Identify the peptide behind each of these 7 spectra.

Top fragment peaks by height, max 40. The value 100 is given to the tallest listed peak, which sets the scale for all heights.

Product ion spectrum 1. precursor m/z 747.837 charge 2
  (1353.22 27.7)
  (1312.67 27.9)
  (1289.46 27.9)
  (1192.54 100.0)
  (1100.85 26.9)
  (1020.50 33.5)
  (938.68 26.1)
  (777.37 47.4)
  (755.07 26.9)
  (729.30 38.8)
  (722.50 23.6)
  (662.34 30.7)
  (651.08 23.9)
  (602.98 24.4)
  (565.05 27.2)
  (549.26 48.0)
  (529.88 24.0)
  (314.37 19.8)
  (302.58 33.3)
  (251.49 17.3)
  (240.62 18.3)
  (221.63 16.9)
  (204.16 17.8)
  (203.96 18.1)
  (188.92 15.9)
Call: SSQGDSGVDLSAESR [fairly high]
Chemical formula: C57H95N19O28
Theoretical neutral mass: 1493.6594 Da
Explained intensity: 35%
From protein: Protein PRRC2B (Prrc2b, Q7TPM1)
Residues: 982-996
Observed mass: 1493.659 Da
Fragment assignments:
  (1353.22 27.7) (?)
  (1312.67 27.9) (?)
  (1289.46 27.9) (?)
  (1192.54 100.0) (y12)
  (1100.85 26.9) (?)
  (1020.50 33.5) (y10)
  (938.68 26.1) (?)
  (777.37 47.4) (y7)
  (755.07 26.9) (?)
  (729.30 38.8) (?)
  (722.50 23.6) (?)
  (662.34 30.7) (y6)
  (651.08 23.9) (?)
  (602.98 24.4) (?)
  (565.05 27.2) (?)
  (549.26 48.0) (y5)
  (529.88 24.0) (?)
  (314.37 19.8) (?)
  (302.58 33.3) (?)
  (251.49 17.3) (?)
  (240.62 18.3) (?)
  (221.63 16.9) (?)
  (204.16 17.8) (?)
  (203.96 18.1) (?)
  (188.92 15.9) (?)

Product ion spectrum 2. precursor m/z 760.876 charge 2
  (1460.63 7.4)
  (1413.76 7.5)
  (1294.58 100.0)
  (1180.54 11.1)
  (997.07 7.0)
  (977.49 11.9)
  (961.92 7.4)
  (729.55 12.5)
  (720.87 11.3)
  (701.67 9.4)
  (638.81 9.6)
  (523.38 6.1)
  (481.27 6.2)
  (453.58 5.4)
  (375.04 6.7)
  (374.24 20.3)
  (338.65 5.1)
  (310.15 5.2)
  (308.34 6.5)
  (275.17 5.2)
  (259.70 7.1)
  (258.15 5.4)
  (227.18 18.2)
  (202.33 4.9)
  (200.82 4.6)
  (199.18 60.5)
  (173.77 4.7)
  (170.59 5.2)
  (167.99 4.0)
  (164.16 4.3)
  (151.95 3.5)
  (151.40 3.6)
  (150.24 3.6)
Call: ILDDSDSNTSVVQK [fairly high]
Chemical formula: C62H105N17O27
Theoretical neutral mass: 1519.7366 Da
Explained intensity: 57%
From protein: E3 SUMO-protein ligase RanBP2 (Ranbp2, Q9ERU9)
Residues: 721-734
Observed mass: 1519.737 Da
Fragment assignments:
  (1460.63 7.4) (?)
  (1413.76 7.5) (?)
  (1294.58 100.0) (y12)
  (1180.54 11.1) (?)
  (997.07 7.0) (?)
  (977.49 11.9) (y9)
  (961.92 7.4) (?)
  (729.55 12.5) (?)
  (720.87 11.3) (?)
  (701.67 9.4) (?)
  (638.81 9.6) (?)
  (523.38 6.1) (?)
  (481.27 6.2) (?)
  (453.58 5.4) (?)
  (375.04 6.7) (?)
  (374.24 20.3) (y3)
  (338.65 5.1) (?)
  (310.15 5.2) (?)
  (308.34 6.5) (?)
  (275.17 5.2) (y2)
  (259.70 7.1) (?)
  (258.15 5.4) (y2-17)
  (227.18 18.2) (b2)
  (202.33 4.9) (?)
  (200.82 4.6) (?)
  (199.18 60.5) (a2)
  (173.77 4.7) (?)
  (170.59 5.2) (?)
  (167.99 4.0) (?)
  (164.16 4.3) (?)
  (151.95 3.5) (?)
  (151.40 3.6) (?)
  (150.24 3.6) (?)

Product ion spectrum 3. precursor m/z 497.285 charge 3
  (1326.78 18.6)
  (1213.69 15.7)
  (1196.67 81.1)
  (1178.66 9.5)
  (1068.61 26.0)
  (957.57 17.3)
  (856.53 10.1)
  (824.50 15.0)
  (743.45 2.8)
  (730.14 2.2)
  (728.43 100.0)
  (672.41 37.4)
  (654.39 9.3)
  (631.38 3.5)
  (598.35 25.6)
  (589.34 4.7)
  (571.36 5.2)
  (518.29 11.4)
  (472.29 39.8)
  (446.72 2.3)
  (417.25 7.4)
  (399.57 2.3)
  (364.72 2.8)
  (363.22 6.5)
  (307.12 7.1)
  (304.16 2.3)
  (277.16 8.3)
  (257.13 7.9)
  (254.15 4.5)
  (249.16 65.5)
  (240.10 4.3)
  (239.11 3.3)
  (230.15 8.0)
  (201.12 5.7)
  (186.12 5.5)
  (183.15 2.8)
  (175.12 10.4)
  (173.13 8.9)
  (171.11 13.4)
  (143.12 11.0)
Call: YIQQTKPLTLER [high]
Chemical formula: C67H112N18O20
Theoretical neutral mass: 1488.8300 Da
Explained intensity: 67%
From protein: Cleavage and polyadenylation specificity factor subunit 5 (Nudt21, Q9CQF3)
Residues: 24-35
Observed mass: 1488.833 Da
Fragment assignments:
  (1326.78 18.6) (y11)
  (1213.69 15.7) (y10)
  (1196.67 81.1) (y10-17)
  (1178.66 9.5) (?)
  (1068.61 26.0) (y9-17)
  (957.57 17.3) (y8)
  (856.53 10.1) (y7)
  (824.50 15.0) (?)
  (743.45 2.8) (?)
  (730.14 2.2) (?)
  (728.43 100.0) (y6)
  (672.41 37.4) (?)
  (654.39 9.3) (?)
  (631.38 3.5) (y5)
  (598.35 25.6) (y10-18^2+)
  (589.34 4.7) (?)
  (571.36 5.2) (?)
  (518.29 11.4) (y4)
  (472.29 39.8) (?)
  (446.72 2.3) (?)
  (417.25 7.4) (y3)
  (399.57 2.3) (?)
  (364.72 2.8) (y6^2+)
  (363.22 6.5) (?)
  (307.12 7.1) (?)
  (304.16 2.3) (y2)
  (277.16 8.3) (b2)
  (257.13 7.9) (internal-QQ)
  (254.15 4.5) (?)
  (249.16 65.5) (a2)
  (240.10 4.3) (?)
  (239.11 3.3) (?)
  (230.15 8.0) (internal-TK)
  (201.12 5.7) (?)
  (186.12 5.5) (?)
  (183.15 2.8) (?)
  (175.12 10.4) (y1)
  (173.13 8.9) (?)
  (171.11 13.4) (?)
  (143.12 11.0) (?)

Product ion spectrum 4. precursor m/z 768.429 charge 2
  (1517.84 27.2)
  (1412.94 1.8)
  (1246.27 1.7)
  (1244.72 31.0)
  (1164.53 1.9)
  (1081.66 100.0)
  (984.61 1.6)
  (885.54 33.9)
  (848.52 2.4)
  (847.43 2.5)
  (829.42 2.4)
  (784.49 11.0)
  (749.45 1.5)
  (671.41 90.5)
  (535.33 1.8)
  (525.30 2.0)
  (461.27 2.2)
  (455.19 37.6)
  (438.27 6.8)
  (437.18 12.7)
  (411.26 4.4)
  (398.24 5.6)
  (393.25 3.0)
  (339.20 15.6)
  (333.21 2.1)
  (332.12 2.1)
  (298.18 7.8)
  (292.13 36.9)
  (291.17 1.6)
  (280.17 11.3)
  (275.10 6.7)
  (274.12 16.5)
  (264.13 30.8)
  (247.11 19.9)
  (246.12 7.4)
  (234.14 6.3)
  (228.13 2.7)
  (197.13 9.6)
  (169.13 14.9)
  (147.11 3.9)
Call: QYYPVTIPLQVSK [high]
Chemical formula: C73H114N16O20
Theoretical neutral mass: 1534.8395 Da
Explained intensity: 86%
From protein: Raftlin (Rftn1, Q6A0D4)
Residues: 296-308
Observed mass: 1534.843 Da
Fragment assignments:
  (1517.84 27.2) (?)
  (1412.94 1.8) (?)
  (1246.27 1.7) (?)
  (1244.72 31.0) (y11)
  (1164.53 1.9) (?)
  (1081.66 100.0) (y10)
  (984.61 1.6) (y9)
  (885.54 33.9) (y8)
  (848.52 2.4) (?)
  (847.43 2.5) (b7-18)
  (829.42 2.4) (?)
  (784.49 11.0) (y7)
  (749.45 1.5) (?)
  (671.41 90.5) (y6)
  (535.33 1.8) (?)
  (525.30 2.0) (internal-PLQVS)
  (461.27 2.2) (y4)
  (455.19 37.6) (b3)
  (438.27 6.8) (internal-PLQV)
  (437.18 12.7) (b3-18)
  (411.26 4.4) (internal-PVTI)
  (398.24 5.6) (?)
  (393.25 3.0) (?)
  (339.20 15.6) (internal-PLQ)
  (333.21 2.1) (y3)
  (332.12 2.1) (?)
  (298.18 7.8) (internal-PVT)
  (292.13 36.9) (b2)
  (291.17 1.6) (?)
  (280.17 11.3) (internal-PVT-18)
  (275.10 6.7) (b2-17)
  (274.12 16.5) (b2-18)
  (264.13 30.8) (a2)
  (247.11 19.9) (?)
  (246.12 7.4) (?)
  (234.14 6.3) (y2)
  (228.13 2.7) (internal-QV)
  (197.13 9.6) (internal-PV)
  (169.13 14.9) (internal-PV-28)
  (147.11 3.9) (y1)

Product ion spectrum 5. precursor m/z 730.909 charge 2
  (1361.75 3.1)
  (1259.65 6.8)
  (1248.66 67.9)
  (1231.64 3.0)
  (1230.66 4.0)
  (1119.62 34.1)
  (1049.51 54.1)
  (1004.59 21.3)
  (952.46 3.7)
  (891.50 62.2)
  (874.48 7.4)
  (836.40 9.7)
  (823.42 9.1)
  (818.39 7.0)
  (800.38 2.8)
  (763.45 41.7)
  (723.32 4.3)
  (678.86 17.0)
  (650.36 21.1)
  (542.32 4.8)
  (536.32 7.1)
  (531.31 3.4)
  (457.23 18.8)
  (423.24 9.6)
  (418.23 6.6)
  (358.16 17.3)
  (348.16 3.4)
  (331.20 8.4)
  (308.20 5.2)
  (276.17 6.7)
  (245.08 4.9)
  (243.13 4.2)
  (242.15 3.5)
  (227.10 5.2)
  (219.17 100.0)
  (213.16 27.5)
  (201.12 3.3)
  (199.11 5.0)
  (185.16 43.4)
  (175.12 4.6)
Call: VLEDIQLNLFTR [high]
Chemical formula: C66H109N17O20
Theoretical neutral mass: 1459.8035 Da
Explained intensity: 61%
From protein: Bifunctional glutamate/proline--tRNA ligase (Eprs1, Q8CGC7)
Residues: 1404-1415
Observed mass: 1459.803 Da
Fragment assignments:
  (1361.75 3.1) (y11)
  (1259.65 6.8) (?)
  (1248.66 67.9) (y10)
  (1231.64 3.0) (y10-17)
  (1230.66 4.0) (y10-18)
  (1119.62 34.1) (y9)
  (1049.51 54.1) (?)
  (1004.59 21.3) (y8)
  (952.46 3.7) (?)
  (891.50 62.2) (y7)
  (874.48 7.4) (y7-17)
  (836.40 9.7) (?)
  (823.42 9.1) (?)
  (818.39 7.0) (?)
  (800.38 2.8) (?)
  (763.45 41.7) (y6)
  (723.32 4.3) (?)
  (678.86 17.0) (?)
  (650.36 21.1) (y5)
  (542.32 4.8) (?)
  (536.32 7.1) (y4)
  (531.31 3.4) (?)
  (457.23 18.8) (b4)
  (423.24 9.6) (y3)
  (418.23 6.6) (?)
  (358.16 17.3) (internal-LED)
  (348.16 3.4) (?)
  (331.20 8.4) (?)
  (308.20 5.2) (?)
  (276.17 6.7) (y2)
  (245.08 4.9) (internal-ED)
  (243.13 4.2) (internal-LE)
  (242.15 3.5) (internal-IQ)
  (227.10 5.2) (?)
  (219.17 100.0) (?)
  (213.16 27.5) (b2)
  (201.12 3.3) (?)
  (199.11 5.0) (?)
  (185.16 43.4) (a2)
  (175.12 4.6) (y1)

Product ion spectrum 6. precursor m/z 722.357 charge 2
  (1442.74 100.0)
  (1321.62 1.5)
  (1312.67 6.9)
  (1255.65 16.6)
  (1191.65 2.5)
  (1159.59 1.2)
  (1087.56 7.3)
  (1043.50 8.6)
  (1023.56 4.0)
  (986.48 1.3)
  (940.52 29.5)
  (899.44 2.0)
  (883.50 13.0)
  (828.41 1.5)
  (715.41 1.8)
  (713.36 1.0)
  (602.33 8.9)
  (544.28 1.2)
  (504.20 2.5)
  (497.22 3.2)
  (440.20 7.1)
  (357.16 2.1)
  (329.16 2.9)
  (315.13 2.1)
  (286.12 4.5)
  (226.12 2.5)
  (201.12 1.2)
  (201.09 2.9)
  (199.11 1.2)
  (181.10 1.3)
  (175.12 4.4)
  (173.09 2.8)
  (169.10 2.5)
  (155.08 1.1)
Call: MGPAM(+15.99)GPALGAGIER [high]
Chemical formula: C60H102N18O19S2
Theoretical neutral mass: 1442.7010 Da
Explained intensity: 48%
From protein: Heterogeneous nuclear ribonucleoprotein M (Hnrnpm, Q9D0E1)
Residues: 591-605
Observed mass: 1442.699 Da
Fragment assignments:
  (1442.74 100.0) (?)
  (1321.62 1.5) (?)
  (1312.67 6.9) (y14)
  (1255.65 16.6) (y13)
  (1191.65 2.5) (y13-64)
  (1159.59 1.2) (?)
  (1087.56 7.3) (y11)
  (1043.50 8.6) (?)
  (1023.56 4.0) (y11-64)
  (986.48 1.3) (?)
  (940.52 29.5) (y10)
  (899.44 2.0) (?)
  (883.50 13.0) (y9)
  (828.41 1.5) (?)
  (715.41 1.8) (y7)
  (713.36 1.0) (p-18^2+)
  (602.33 8.9) (y6)
  (544.28 1.2) (y11^2+)
  (504.20 2.5) (b5)
  (497.22 3.2) (b6-64)
  (440.20 7.1) (b5-64)
  (357.16 2.1) (b4)
  (329.16 2.9) (a4)
  (315.13 2.1) (?)
  (286.12 4.5) (b3)
  (226.12 2.5) (internal-GPA)
  (201.12 1.2) (?)
  (201.09 2.9) (?)
  (199.11 1.2) (?)
  (181.10 1.3) (?)
  (175.12 4.4) (y1)
  (173.09 2.8) (?)
  (169.10 2.5) (?)
  (155.08 1.1) (?)

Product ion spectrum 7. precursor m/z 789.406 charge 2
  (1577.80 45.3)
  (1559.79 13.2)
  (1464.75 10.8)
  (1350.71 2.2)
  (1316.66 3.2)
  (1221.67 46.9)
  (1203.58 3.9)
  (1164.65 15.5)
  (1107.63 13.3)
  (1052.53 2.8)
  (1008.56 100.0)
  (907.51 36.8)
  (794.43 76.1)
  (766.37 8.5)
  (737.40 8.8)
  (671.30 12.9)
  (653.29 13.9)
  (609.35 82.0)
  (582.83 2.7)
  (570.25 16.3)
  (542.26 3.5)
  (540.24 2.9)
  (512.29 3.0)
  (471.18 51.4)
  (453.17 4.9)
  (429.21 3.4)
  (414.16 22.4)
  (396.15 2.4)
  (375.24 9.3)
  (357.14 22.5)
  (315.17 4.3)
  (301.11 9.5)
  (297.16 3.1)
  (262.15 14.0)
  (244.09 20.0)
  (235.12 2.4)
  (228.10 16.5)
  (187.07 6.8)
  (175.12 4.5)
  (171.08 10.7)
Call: (+42.01)-AGGEGGVTLGQPHLSR [high]
Chemical formula: C66H108N22O23
Theoretical neutral mass: 1576.7958 Da
Explained intensity: 97%
From protein: Eukaryotic translation initiation factor 2 subunit 3, X-linked (Eif2s3x, Q9Z0N1)
Residues: 2-17
Observed mass: 1576.797 Da
Fragment assignments:
  (1577.80 45.3) (p)
  (1559.79 13.2) (?)
  (1464.75 10.8) (y15)
  (1350.71 2.2) (y13)
  (1316.66 3.2) (b14)
  (1221.67 46.9) (y12)
  (1203.58 3.9) (b13)
  (1164.65 15.5) (y11)
  (1107.63 13.3) (y10)
  (1052.53 2.8) (?)
  (1008.56 100.0) (y9)
  (907.51 36.8) (y8)
  (794.43 76.1) (y7)
  (766.37 8.5) (b9-18)
  (737.40 8.8) (y6)
  (671.30 12.9) (b8)
  (653.29 13.9) (b8-18)
  (609.35 82.0) (y5)
  (582.83 2.7) (y11^2+)
  (570.25 16.3) (b7)
  (542.26 3.5) (a7)
  (540.24 2.9) (?)
  (512.29 3.0) (y4)
  (471.18 51.4) (b6)
  (453.17 4.9) (b6-18)
  (429.21 3.4) (?)
  (414.16 22.4) (b5)
  (396.15 2.4) (b5-18)
  (375.24 9.3) (y3)
  (357.14 22.5) (b4)
  (315.17 4.3) (internal-GGVT)
  (301.11 9.5) (internal-GGEG)
  (297.16 3.1) (?)
  (262.15 14.0) (y2)
  (244.09 20.0) (internal-GGE)
  (235.12 2.4) (internal-PH)
  (228.10 16.5) (b3)
  (187.07 6.8) (internal-GE)
  (175.12 4.5) (y1)
  (171.08 10.7) (b2)

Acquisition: The sample under study is from Mus musculus. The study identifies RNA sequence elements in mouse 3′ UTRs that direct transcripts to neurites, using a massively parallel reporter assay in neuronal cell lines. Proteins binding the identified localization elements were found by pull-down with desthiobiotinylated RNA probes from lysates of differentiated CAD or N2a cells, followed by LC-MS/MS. Cleaved with trypsin. MS used: Q Exactive HF. Peaks come from MaxQuant's processed lists, in which most multiply charged fragments are given as 1+.